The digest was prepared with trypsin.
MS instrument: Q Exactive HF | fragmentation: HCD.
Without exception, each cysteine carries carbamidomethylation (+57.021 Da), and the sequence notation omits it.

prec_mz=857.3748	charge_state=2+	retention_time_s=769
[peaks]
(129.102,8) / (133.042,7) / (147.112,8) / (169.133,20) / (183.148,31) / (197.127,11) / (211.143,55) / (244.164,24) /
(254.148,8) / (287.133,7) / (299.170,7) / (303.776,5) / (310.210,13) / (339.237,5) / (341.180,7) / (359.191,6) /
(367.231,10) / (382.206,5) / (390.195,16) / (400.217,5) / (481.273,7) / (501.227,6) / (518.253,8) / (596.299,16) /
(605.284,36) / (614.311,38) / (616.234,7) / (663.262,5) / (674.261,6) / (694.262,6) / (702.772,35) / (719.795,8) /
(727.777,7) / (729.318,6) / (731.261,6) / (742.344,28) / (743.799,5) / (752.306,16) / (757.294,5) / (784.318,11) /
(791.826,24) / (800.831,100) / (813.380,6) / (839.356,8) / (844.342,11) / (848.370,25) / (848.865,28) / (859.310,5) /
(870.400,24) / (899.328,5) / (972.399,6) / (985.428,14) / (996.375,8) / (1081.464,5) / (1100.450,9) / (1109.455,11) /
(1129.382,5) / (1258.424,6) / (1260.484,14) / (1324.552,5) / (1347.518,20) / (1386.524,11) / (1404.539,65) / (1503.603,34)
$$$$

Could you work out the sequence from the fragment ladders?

The neutral mass is 1712.735 Da for the 2+ precursor at m/z 857.3748.

Series: y; read from: C-terminus; start: water plus a proton (19.018):
y1 147.112: +128.094 = K
y3 390.195: +243.083 = a mass that would fit D + Q, or E + N, or G + W
y4 518.253: +128.058 = Q
y5 605.284: +87.031 = S
y6 742.344: +137.060 = H
y7 813.380: +71.036 = A
y8 870.400: +57.020 = G
y9 985.428: +115.028 = D
y10 1100.450: +115.022 = D
y11 1260.484: +160.034 = C(+57.02)
y12 1347.518: +87.034 = S
y13 1404.539: +57.021 = G
y14 1503.603: +99.064 = V
Gap from the last y ion to MH+: 210.14 = a mass that would fit L/I + P

With a proton (1.007) as the starting point, the b ladder from the N-terminus reads:
b2 211.143: +210.136 = a mass that would fit L/I + P
b3 310.210: +99.067 = V
b4 367.231: +57.021 = G
b(n) 729.318: +362.087 = a gap of unknown composition
b(n) 844.342: +115.024 = D
b(n) 972.399: +128.057 = a mass that would fit Q, or A + G
b(n) 1109.455: +137.056 = H
b(n) 1324.552: +215.097 = a mass that would fit N + T, or Q + S
Gap between the last b ion and the whole peptide (MH+, less water): 371.18 = a gap of unknown composition

Result: <gap 210.136>VGSCDDGAHSQ<gap 243.083>K, incomplete where a mass is shown.

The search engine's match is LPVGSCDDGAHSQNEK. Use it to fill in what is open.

The gap of 210.136 is LP, calculated 210.137.
The gap of 243.083 is NE, calculated 243.086.
The peptide's calculated mass is 1712.742 Da.

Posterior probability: 0.99
Interpreted peaks: y1 at 147.112, y3 at 390.195, y4 at 518.253, y5 at 605.284, y6 at 742.344, y7 at 813.380, y8 at 870.400, y9 at 985.428, y10 at 1100.450, y11 at 1260.484, y12 at 1347.518, y12^2 at 674.261, y13 at 1404.539, y13^2 at 702.772, y14 at 1503.603, y14^2 at 752.306, y15^2 at 800.831, b2 at 211.143, b3 at 310.210, b4 at 367.231, b7 at 729.318, b8 at 844.342, b10 at 972.399, b11 at 1109.455, b13 at 1324.552, b14^2 at 719.795, b15^2 at 784.318, y1-H2O at 129.102, y4-NH3 at 501.227, y13-H2O at 1386.524, y13-NH3^2 at 694.262, y14-NH3^2 at 743.799, y15-H2O^2 at 791.826, a2 at 183.148, a4 at 339.237, a11 at 1081.464, prec-H2O^2 at 848.370, prec-NH3^2 at 848.865, internal PV-CO at 169.133, internal PV at 197.127, internal PVG at 254.148, internal PVGS at 341.180, internal PVGSCD at 616.234, immonium C(cam) at 133.042